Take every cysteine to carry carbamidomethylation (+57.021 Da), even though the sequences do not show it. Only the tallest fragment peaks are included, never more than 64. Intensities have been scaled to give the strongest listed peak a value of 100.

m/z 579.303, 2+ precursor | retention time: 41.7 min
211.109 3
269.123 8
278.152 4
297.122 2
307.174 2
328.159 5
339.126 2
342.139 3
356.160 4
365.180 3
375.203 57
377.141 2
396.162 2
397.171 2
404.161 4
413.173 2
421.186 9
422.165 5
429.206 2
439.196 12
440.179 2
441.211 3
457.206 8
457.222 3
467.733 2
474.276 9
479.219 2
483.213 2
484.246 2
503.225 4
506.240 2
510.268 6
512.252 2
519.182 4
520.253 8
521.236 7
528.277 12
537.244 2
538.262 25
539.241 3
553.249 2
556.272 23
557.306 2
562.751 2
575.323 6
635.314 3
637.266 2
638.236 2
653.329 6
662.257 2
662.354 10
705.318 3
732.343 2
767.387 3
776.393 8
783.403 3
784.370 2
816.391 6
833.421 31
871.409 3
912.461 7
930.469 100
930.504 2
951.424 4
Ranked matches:
1. LNPGNSTVPMK (near certain)
Modified residues: none
Share of listed intensity explained: 63%
Bonds covered: 8 of 10
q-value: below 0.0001
Organism: Schizosaccharomyces pombe
Neutral mass: 1156.591 Da
Ions assigned: 278.152 -> y2 | 375.203 -> y3 | 474.276 -> y4 | 575.323 -> y5 | 662.354 -> y6 | 776.393 -> y7 | 833.421 -> y8 | 930.469 -> y9 | 783.403 -> b8 | 557.306 -> y5-H2O | 816.391 -> y8-NH3 | 912.461 -> y9-H2O | 457.222 -> y9-NH3++ | 211.109 -> b2-NH3 | 307.174 -> b3-H2O | 365.180 -> b4-NH3 | 479.219 -> b5-NH3 | 269.123 -> int NPG | 457.206 -> int PGNST | 556.272 -> int PGNSTV

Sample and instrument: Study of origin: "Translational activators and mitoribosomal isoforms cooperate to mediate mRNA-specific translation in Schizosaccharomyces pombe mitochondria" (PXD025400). Species: Schizosaccharomyces pombe 927. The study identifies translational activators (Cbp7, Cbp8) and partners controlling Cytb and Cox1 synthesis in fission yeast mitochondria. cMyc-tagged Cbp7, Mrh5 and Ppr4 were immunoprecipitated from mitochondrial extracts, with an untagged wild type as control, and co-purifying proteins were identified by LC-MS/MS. Conditions of this sample: material: mitochondria; extract: anti-cMyc immunoprecipitate. The peptides result from digestion with trypsin. Spectra were acquired on timsTOF Pro.